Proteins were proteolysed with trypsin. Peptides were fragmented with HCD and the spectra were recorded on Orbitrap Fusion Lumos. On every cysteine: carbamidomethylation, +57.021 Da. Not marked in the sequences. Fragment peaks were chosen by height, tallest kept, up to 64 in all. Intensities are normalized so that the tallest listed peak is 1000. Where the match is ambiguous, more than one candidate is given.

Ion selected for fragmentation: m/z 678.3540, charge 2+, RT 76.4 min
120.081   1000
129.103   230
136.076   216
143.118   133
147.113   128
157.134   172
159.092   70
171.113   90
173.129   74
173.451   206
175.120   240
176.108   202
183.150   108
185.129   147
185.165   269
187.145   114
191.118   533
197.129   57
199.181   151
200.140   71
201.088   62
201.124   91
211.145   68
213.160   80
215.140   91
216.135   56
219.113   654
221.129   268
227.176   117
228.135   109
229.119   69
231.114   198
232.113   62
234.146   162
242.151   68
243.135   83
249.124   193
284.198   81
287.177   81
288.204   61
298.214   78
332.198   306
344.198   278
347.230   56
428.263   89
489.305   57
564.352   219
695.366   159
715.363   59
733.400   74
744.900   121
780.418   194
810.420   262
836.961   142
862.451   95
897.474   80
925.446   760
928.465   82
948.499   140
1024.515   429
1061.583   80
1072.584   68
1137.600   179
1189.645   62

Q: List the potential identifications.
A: FALVDMDYILR
Estimated confidence: 0.99

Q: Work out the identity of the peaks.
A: 120.081 -> imm F, 136.076 -> imm Y, 157.134 -> internal-AL-CO, 175.120 -> y1, 185.129 -> internal-AL, 185.165 -> internal-LV-CO, 191.118 -> a2, 199.181 -> internal-IL-CO, 213.160 -> internal-LV, 219.113 -> b2, 227.176 -> internal-IL, 284.198 -> internal-ALV, 288.204 -> y2, 332.198 -> b3, 564.352 -> y4, 810.420 -> y6, 925.446 -> y7, 1024.515 -> y8, 1137.600 -> y9